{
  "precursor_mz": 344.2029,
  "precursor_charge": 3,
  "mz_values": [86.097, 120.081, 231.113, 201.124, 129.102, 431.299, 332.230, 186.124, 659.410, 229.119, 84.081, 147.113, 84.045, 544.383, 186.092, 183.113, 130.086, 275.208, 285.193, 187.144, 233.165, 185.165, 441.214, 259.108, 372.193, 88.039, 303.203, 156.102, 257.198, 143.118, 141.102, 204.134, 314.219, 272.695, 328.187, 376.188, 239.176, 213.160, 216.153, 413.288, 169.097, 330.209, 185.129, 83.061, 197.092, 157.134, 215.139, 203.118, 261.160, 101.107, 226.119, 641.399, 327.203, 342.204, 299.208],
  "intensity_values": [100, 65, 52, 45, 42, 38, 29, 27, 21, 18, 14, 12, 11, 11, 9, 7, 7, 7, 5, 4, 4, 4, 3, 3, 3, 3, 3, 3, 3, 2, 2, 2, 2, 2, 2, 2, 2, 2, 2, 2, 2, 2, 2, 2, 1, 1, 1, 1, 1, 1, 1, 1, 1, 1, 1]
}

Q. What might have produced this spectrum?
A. [-18.0106]-EFLDIVGKK
Match probability: 0.99

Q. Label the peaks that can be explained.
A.
86.10	imm L/I
120.08	imm F
231.11	a2
201.12	internal-LD-CO
129.10	y1-H2O
431.30	y4
332.23	y3
186.12	internal-GK
659.41	y6
229.12	internal-LD
84.08	imm K-NH3
147.11	y1
84.05	a1
544.38	y5
130.09	y1-NH3
275.21	y2
285.19	internal-VGK
233.17	internal-FL-CO
185.17	internal-IV-CO
259.11	b2
372.19	b3
88.04	imm D
257.20	y2-H2O
314.22	y3-H2O
272.70	y5 2+
328.19	internal-DIV
376.19	internal-FLD
213.16	internal-IV
216.15	y4 2+
413.29	y4-H2O
330.21	y6 2+
261.16	internal-FL
101.11	imm K
641.40	y6-H2O
342.20	internal-LDI

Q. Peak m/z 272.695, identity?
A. m/z 272.695 is y5 2+: the last 5 residues (IVGKK), charge 2+.

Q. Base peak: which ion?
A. What appears at m/z 86.097 is imm L/I, namely the immonium ion of leucine or isoleucine.

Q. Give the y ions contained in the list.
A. y1, y2, y3, y4, y5 and y6.